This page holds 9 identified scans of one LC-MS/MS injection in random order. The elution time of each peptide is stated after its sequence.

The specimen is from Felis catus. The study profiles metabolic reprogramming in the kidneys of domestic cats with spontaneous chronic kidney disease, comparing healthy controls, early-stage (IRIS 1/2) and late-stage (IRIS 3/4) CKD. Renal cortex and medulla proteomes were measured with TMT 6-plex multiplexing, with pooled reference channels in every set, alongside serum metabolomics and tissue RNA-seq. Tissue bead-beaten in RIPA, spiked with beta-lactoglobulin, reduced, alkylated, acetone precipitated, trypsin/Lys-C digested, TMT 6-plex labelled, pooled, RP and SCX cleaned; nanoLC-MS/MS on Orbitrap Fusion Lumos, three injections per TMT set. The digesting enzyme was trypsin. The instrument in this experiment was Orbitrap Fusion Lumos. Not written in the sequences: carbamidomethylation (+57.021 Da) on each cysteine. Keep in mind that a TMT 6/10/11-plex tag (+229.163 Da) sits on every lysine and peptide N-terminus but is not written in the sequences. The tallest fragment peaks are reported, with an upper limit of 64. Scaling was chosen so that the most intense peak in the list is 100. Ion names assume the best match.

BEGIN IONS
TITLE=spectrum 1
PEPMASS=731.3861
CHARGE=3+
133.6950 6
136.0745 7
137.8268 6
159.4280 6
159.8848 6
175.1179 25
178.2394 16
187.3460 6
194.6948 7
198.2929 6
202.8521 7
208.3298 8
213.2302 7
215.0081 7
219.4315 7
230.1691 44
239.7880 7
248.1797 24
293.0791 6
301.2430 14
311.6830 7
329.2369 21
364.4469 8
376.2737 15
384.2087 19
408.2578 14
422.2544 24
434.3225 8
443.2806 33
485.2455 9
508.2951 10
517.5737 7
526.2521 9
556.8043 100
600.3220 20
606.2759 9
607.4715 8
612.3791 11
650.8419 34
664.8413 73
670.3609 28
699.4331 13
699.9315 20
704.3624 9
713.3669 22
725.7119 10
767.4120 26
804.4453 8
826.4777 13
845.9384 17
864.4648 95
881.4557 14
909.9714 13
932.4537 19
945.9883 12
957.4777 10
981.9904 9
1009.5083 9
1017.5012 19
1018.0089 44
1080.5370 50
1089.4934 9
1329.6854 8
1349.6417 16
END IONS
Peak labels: 175.1179 [y1+], 670.3609 [y7+], 767.4120 [y8+], 384.2087 [y8++], 864.4648 [y9+], 1080.5370 [y11+], 1349.6417 [y14+], 932.4537 [y18++], 329.2369 [b1+], 443.2806 [b2+], 422.2544 [b5++], 556.8043 [b8++], 600.3220 [b9++], 664.8413 [b10++], 713.3669 [b11++], 845.9384 [b14++], 881.4557 [b15++], 909.9714 [b16++], 1009.5083 [b18++], 485.2455 [y5-NH3+], 826.4777 [b5-NH3+], 704.3624 [b11-H2O++], 301.2430 [a1+], 725.7119 [parent-NH3+++], 230.1691 [cleaved tag]
Proposed peptide: VNPFRPGDSEPPPAAGAQR (very high, 99%)
RT (min): 42.5

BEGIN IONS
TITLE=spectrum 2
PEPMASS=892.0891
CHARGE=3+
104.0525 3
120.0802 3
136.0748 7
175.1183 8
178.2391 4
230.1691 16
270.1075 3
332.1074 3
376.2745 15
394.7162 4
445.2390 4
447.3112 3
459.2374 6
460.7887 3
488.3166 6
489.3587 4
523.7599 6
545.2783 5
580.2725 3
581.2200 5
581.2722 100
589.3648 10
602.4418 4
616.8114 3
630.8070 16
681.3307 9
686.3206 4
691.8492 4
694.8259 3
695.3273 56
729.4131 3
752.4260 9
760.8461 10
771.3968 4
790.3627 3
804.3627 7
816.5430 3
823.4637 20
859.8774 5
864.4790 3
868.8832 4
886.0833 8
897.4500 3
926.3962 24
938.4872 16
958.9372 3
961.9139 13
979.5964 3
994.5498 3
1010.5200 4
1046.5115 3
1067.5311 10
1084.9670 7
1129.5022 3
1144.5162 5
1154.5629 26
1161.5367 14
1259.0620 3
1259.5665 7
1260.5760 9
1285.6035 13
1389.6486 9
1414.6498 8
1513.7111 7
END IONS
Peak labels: 175.1183 [y1+], 488.3166 [y4+], 589.3648 [y5+], 752.4260 [y6+], 823.4637 [y7+], 938.4872 [y8+], 1067.5311 [y9+], 1154.5629 [y10+], 1285.6035 [y11+], 1414.6498 [y12+], 1513.7111 [y13+], 394.7162 [b4++], 459.2374 [b5++], 1046.5115 [b6+], 523.7599 [b6++], 1161.5367 [b7+], 581.2722 [b7++], 630.8070 [b8++], 1389.6486 [b9+], 695.3273 [b9++], 760.8461 [b10++], 804.3627 [b11++], 868.8832 [b12++], 926.3962 [b13++], 961.9139 [b14++], 771.3968 [b4-NH3+], 1144.5162 [b7-NH3+], 686.3206 [b9-H2O++], 859.8774 [b12-H2O++], 1084.9670 [b16-H2O++], 886.0833 [parent-H2O+++], 332.1074 [SED internal], 104.0525 [Imm-M], 136.0748 [Imm-Y], 230.1691 [cleaved tag]
Proposed peptide: IRCEEEDVEMSEDAYTVLTR (very high, 99%)
RT (min): 122.1

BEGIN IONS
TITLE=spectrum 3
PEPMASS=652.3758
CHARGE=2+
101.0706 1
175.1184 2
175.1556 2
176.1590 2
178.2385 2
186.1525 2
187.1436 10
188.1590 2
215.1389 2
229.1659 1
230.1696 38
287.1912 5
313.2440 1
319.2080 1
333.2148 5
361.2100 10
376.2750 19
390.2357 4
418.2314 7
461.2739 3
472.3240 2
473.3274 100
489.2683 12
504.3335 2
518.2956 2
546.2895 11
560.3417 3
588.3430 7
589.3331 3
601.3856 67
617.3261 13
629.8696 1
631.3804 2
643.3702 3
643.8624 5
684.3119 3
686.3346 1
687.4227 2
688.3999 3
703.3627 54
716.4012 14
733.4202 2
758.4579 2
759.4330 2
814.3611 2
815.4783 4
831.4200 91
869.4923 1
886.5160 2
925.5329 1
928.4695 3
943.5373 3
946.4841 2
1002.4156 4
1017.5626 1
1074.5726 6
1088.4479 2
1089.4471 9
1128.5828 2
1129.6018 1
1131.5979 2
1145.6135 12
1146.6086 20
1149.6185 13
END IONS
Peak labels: 376.2750 [y1+], 473.3274 [y2+], 687.4227 [y4+], 758.4579 [y5+], 886.5160 [y6+], 1017.5626 [y7+], 287.1912 [b1+], 418.2314 [b2+], 546.2895 [b3+], 617.3261 [b4+], 716.4012 [b5+], 831.4200 [b6+], 928.4695 [b7+], 869.4923 [y6-NH3+], 390.2357 [a2+], 518.2956 [a3+], 589.3331 [a4+], 688.3999 [a5+], 643.3702 [parent-H2O++], 643.8624 [parent-NH3++], 101.0706 [Imm-Q], 230.1696 [cleaved tag]
Proposed peptide: GMQAVDPK (very high, 99%)
RT (min): 35.3

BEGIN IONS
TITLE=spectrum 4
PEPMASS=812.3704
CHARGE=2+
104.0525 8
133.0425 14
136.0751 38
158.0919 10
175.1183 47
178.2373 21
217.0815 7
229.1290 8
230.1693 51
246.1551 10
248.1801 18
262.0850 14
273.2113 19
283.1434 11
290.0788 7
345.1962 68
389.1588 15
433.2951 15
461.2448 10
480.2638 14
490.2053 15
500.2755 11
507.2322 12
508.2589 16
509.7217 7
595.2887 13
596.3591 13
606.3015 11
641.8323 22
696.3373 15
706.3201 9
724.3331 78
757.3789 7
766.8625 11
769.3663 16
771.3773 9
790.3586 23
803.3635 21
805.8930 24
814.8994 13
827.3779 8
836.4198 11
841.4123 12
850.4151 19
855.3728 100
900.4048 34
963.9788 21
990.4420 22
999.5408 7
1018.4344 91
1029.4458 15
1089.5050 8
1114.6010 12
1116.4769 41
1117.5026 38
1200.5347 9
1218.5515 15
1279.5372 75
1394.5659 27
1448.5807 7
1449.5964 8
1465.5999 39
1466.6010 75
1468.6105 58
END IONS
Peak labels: 175.1183 [y1+], 246.1551 [y2+], 507.2322 [y4+], 606.3015 [y5+], 769.3663 [y6+], 900.4048 [y7+], 1029.4458 [y8+], 1116.4769 [y9+], 1279.5372 [y10+], 345.1962 [b1+], 508.2589 [b2+], 595.2887 [b3+], 724.3331 [b4+], 855.3728 [b5+], 1018.4344 [b6+], 1117.5026 [b7+], 1218.5515 [b8+], 158.0919 [y1-NH3+], 229.1290 [y2-NH3+], 389.1588 [y3-NH3+], 490.2053 [y4-NH3+], 706.3201 [b4-H2O+], 1200.5347 [b8-H2O+], 480.2638 [a2+], 696.3373 [a4+], 827.3779 [a5+], 990.4420 [a6+], 1089.5050 [a7+], 803.3635 [parent-H2O++], 217.0815 [SE internal], 262.0850 [TC internal], 104.0525 [Imm-M], 133.0425 [Imm-C(cam)], 136.0751 [Imm-Y], 230.1693 [cleaved tag]
Proposed peptide: DYSEMYVTCAR (very high, 99%)
RT (min): 63.3

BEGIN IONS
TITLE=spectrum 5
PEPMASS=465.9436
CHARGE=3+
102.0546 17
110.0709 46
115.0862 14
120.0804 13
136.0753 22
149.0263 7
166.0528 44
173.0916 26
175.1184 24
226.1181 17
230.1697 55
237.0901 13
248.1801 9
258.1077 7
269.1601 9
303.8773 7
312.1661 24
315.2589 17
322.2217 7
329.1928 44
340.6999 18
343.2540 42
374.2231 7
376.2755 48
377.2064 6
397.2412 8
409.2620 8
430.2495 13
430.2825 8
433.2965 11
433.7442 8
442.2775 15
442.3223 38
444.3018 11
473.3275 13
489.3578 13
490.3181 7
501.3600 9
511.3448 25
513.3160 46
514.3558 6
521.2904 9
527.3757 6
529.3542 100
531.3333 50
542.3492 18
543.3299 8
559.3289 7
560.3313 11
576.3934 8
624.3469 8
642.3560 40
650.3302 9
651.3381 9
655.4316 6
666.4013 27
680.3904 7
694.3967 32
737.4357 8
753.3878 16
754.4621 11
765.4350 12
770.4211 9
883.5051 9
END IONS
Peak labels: 175.1184 [y1+], 329.1928 [y3+], 442.2775 [y4+], 513.3160 [y5+], 642.3560 [y6+], 770.4211 [y7+], 343.2540 [b1+], 442.3223 [b2+], 529.3542 [b3+], 754.4621 [b5+], 883.5051 [b6+], 312.1661 [y3-NH3+], 624.3469 [y6-H2O+], 753.3878 [y7-NH3+], 511.3448 [b3-H2O+], 737.4357 [b5-NH3+], 315.2589 [a1+], 501.3600 [a3+], 226.1181 [PQ internal], 258.1077 [QE internal], 102.0546 [Imm-E], 230.1697 [cleaved tag]
Proposed peptide: IVSPQEALPGR (very high, 99%)
RT (min): 71.0

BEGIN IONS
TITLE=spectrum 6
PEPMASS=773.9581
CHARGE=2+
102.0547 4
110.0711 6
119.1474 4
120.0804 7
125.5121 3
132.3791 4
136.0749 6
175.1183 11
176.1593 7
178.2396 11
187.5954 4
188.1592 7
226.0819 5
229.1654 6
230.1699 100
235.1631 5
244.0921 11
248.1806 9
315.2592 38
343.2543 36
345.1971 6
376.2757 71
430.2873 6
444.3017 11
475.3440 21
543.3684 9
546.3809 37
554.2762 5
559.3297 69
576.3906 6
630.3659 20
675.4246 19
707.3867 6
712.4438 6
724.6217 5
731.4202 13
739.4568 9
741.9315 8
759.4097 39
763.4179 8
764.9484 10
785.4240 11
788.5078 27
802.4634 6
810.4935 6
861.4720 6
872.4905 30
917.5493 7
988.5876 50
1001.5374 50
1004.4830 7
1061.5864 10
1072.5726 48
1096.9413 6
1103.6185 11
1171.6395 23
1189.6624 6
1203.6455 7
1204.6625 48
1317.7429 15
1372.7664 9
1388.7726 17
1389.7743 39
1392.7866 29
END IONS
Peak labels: 376.2757 [y1+], 475.3440 [y2+], 546.3809 [y3+], 675.4246 [y4+], 788.5078 [y5+], 917.5493 [y6+], 988.5876 [y7+], 1103.6185 [y8+], 1204.6625 [y9+], 343.2543 [b1+], 444.3017 [b2+], 559.3297 [b3+], 630.3659 [b4+], 759.4097 [b5+], 872.4905 [b6+], 1001.5374 [b7+], 1072.5726 [b8+], 1171.6395 [b9+], 315.2592 [a1+], 764.9484 [parent-H2O++], 102.0547 [Imm-E], 230.1699 [cleaved tag]
Proposed peptide: ITDAELEAVK (very high, 99%)
RT (min): 105.0

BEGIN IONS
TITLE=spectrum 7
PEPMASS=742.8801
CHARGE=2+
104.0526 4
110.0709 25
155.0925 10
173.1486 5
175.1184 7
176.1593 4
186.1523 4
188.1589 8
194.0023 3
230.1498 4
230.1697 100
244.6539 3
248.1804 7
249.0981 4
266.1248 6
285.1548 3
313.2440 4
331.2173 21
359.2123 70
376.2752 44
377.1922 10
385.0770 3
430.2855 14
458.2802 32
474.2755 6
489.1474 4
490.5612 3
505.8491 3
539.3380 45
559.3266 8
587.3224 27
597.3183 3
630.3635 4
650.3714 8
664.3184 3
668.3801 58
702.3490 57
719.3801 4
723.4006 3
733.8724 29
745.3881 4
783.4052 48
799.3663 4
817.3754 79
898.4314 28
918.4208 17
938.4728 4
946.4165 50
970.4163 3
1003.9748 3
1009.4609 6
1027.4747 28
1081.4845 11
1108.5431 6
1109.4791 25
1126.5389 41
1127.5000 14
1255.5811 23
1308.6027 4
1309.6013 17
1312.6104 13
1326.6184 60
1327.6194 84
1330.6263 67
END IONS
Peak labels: 376.2752 [y1+], 539.3380 [y2+], 668.3801 [y3+], 783.4052 [y4+], 898.4314 [y5+], 1027.4747 [y6+], 1126.5389 [y7+], 359.2123 [b1+], 458.2802 [b2+], 587.3224 [b3+], 702.3490 [b4+], 817.3754 [b5+], 946.4165 [b6+], 1109.4791 [b7+], 650.3714 [y3-H2O+], 1009.4609 [y6-H2O+], 1108.5431 [y7-H2O+], 799.3663 [b5-H2O+], 331.2173 [a1+], 430.2855 [a2+], 559.3266 [a3+], 918.4208 [a6+], 1081.4845 [a7+], 733.8724 [parent-H2O++], 489.1474 [EDDE internal], 230.1697 [cleaved tag]
Proposed peptide: EVEDDEYK (very high, 99%)
RT (min): 33.6

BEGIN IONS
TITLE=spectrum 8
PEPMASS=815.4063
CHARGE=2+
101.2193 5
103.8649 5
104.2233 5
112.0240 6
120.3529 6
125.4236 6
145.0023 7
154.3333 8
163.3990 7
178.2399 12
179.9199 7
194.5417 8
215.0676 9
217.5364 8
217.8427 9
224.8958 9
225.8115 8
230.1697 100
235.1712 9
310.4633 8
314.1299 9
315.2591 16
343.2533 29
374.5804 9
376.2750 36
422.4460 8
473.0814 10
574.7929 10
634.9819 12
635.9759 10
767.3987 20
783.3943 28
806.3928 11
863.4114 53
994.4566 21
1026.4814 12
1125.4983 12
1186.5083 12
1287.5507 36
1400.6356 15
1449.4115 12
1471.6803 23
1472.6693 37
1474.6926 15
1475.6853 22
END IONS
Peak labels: 376.2750 [y1+], 767.3987 [y4+], 1026.4814 [y7+], 1186.5083 [y8+], 1287.5507 [y9+], 343.2533 [b1+], 863.4114 [b6+], 994.4566 [b7+], 1125.4983 [b8+], 315.2591 [a1+], 806.3928 [parent-H2O++], 230.1697 [cleaved tag]
Proposed peptide: ITCSGDMMEK (very high, 99%)
RT (min): 66.3

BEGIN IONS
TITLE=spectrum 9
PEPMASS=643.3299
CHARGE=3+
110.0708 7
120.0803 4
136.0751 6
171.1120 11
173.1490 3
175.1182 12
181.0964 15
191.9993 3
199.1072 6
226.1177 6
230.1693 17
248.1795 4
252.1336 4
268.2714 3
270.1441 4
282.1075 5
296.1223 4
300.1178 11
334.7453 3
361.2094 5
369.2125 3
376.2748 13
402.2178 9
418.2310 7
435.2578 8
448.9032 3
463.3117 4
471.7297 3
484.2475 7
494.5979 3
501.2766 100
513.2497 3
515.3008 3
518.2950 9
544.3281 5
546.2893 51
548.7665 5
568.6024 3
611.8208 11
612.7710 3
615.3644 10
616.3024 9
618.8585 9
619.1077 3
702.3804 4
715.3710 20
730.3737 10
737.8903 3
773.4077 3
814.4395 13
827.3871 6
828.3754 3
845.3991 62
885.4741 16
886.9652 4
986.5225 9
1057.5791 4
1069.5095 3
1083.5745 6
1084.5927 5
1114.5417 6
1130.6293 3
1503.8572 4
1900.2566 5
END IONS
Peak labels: 175.1182 [y1+], 501.2766 [y4+], 616.3024 [y5+], 715.3710 [y6+], 814.4395 [y7+], 885.4741 [y8+], 986.5225 [y9+], 1083.5745 [y10+], 361.2094 [b1+], 418.2310 [b2+], 546.2893 [b3+], 730.3737 [b5+], 845.3991 [b6+], 1114.5417 [b9+], 484.2475 [y4-NH3+], 827.3871 [b6-H2O+], 828.3754 [b6-NH3+], 518.2950 [a3+], 702.3804 [a5+], 171.1120 [AV internal], 181.0964 [PT-H2O internal], 199.1072 [PT internal], 226.1177 [QP internal], 252.1336 [PTA-H2O internal], 270.1441 [PTA internal], 282.1075 [PSD-H2O internal], 300.1178 [PSD internal], 369.2125 [PTAV internal], 230.1693 [cleaved tag]
Proposed peptide: MGQPSDPTAVVDPQTR (very high, 99%)
RT (min): 65.7